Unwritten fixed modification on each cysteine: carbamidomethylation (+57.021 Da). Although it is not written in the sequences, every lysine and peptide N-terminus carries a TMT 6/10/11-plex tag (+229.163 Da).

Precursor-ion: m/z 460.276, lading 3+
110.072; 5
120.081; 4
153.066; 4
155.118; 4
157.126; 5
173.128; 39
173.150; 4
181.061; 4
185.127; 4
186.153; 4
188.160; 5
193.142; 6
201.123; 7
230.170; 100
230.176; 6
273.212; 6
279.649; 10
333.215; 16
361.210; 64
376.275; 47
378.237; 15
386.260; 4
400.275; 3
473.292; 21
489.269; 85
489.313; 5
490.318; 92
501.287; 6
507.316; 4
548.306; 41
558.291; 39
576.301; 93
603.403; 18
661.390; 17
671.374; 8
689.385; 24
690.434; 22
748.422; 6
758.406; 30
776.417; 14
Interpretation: MQSLSLNK
Estimated confidence: almost certain, 99%
Chemical formula: C54[13C]8H109N13[15N]2O17S; Cleavages seen: 7 of 7; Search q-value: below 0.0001; Protein: 28 kDa heat- and acid-stable phosphoprotein (PDAP1, Q13442); Position in protein: 174-181; Order taken from the database: none
Marked peaks:
ion	m/z
internal SL-CO	173.128
internal SL	201.123
intact tag	230.170
a1	333.215
b1	361.210
y1	376.275
y2-NH3	473.292
b2	489.269
y2	490.318
a3	548.306
b3-H2O	558.291
b3	576.301
y3	603.403
a4	661.390
b4-H2O	671.374
b4	689.385
y4	690.434
a5	748.422
b5-H2O	758.406
b5	776.417

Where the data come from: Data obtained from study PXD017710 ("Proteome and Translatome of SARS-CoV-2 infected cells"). Species: Homo sapiens. Recorded for this sample: run type: fraction series; material: cells; fraction: 7. The digesting enzyme was trypsin. Instrument: Q Exactive HF; fragmentation: HCD.